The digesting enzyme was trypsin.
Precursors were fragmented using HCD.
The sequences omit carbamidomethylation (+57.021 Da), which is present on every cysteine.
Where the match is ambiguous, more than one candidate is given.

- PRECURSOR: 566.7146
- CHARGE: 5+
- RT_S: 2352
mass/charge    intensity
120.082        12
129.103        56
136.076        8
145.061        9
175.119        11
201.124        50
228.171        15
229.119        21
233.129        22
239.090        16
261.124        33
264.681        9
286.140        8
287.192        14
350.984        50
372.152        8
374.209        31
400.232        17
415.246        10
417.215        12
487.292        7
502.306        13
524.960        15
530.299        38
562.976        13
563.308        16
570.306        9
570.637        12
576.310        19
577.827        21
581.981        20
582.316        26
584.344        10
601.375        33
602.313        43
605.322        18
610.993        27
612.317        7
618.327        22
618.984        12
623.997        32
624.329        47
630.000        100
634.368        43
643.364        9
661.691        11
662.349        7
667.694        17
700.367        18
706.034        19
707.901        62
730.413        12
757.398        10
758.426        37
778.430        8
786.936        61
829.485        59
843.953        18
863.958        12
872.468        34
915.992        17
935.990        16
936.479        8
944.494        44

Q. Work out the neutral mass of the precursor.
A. The expression (m/z − 1.00728) × 5 evaluates to 2828.537 Da.

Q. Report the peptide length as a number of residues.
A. A total of 25 residues.

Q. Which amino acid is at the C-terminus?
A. It is arginine (R).

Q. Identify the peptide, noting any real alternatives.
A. VKPYIIDLGSGNGTFLNNKRIEPQR (near certain)

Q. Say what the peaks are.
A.
F immonium: 120.08
Y immonium: 136.08
internal GS: 145.06
y1+: 175.12
internal ID-CO: 201.12
b2+: 228.17
internal ID: 229.12
internal PY-CO: 233.13
internal PY: 261.12
internal DLG: 286.14
internal PYI: 374.21
y3+: 400.23
b7++: 415.25
internal PYII: 487.29
internal KPYI: 502.31
y13+++: 524.96
y14+++: 562.98
prec-NH3^5: 563.31
y9++: 577.83
y15+++: 581.98
y15+++ M+1: 582.32
b5-NH3+: 584.34
b5+: 601.38
y16+++: 610.99
y17+++: 630.00
y10++: 634.37
y18+++: 667.69
y19+++: 706.03
y11++: 707.90
y12++: 758.43
y13-NH3++: 778.43
y13++: 786.94
b7+: 829.49
y14++: 843.95
y15-NH3++: 863.96
y15++: 872.47
y16++: 915.99
y17-NH3++: 935.99
y17++: 944.49

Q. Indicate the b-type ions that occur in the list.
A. b2, b5 and b7.

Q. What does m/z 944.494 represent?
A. Ion y17++ is the peak at m/z 944.494: the last 17 residues (GSGNGTFLNNKRIEPQR), charge 2+.

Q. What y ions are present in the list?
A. y1, y3, y9, y10, y11, y12, y13, y14, y15, y16, y17, y18 and y19.

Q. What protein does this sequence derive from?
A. Smad nuclear-interacting protein 1 (SNIP1, Q8TAD8), residues 324 to 348.